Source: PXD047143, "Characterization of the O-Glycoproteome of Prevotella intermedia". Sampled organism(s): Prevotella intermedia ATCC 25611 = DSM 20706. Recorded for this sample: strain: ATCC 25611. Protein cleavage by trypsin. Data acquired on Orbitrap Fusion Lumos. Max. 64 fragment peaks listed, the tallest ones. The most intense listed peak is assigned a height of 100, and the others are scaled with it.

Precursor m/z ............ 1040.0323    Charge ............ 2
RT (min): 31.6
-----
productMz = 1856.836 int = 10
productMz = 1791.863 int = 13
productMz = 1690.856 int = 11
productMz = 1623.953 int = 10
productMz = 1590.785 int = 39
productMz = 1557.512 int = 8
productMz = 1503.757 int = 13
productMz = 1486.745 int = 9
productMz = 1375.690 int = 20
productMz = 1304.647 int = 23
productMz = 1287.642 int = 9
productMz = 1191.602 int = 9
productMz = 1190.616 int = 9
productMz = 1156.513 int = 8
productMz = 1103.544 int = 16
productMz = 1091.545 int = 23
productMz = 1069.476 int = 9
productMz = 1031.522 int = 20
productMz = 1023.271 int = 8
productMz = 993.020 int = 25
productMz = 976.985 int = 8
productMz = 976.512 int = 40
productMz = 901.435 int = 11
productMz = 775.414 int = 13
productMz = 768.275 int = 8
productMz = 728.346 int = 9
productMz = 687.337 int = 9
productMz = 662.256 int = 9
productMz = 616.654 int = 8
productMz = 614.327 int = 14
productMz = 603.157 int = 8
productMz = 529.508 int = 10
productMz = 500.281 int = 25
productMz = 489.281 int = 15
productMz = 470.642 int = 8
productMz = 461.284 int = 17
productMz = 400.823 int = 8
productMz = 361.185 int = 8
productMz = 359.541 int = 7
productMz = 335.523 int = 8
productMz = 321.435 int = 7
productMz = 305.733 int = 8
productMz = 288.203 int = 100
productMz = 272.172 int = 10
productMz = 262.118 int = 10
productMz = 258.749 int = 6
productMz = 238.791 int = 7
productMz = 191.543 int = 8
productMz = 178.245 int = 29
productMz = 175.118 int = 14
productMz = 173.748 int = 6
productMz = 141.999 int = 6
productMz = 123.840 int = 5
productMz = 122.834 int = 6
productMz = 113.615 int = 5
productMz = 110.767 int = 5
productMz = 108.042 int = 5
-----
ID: KGGFVSQANVDSFKNPDIR
Confidence in the match: 99%
Lower-ranked matches: none
Formula: C91H143N27O29
Calculated mass: 2078.0545 Da
Precursor error: -2.1 ppm
Bonds covered: 11 of 18
Stretches of unproven order: K1-V5, S12-K14, P16-D17
Interpreted peaks:
m/z 175.118: y1
m/z 288.203: y2
m/z 500.281: y4
m/z 614.327: y5
m/z 976.512: y8
m/z 1091.545: y9
m/z 1190.616: y10
m/z 1304.647: y11
m/z 1375.690: y12
m/z 1503.757: y13
m/z 1590.785: y14
m/z 489.281: b5
m/z 775.414: b8
m/z 1103.544: b11
m/z 1791.863: b17
m/z 1287.642: y11-NH3
m/z 687.337: b7-NH3
m/z 461.284: a5
m/z 1031.522: prec-NH3++
m/z 262.118: internal GGF
m/z 361.185: internal GGFV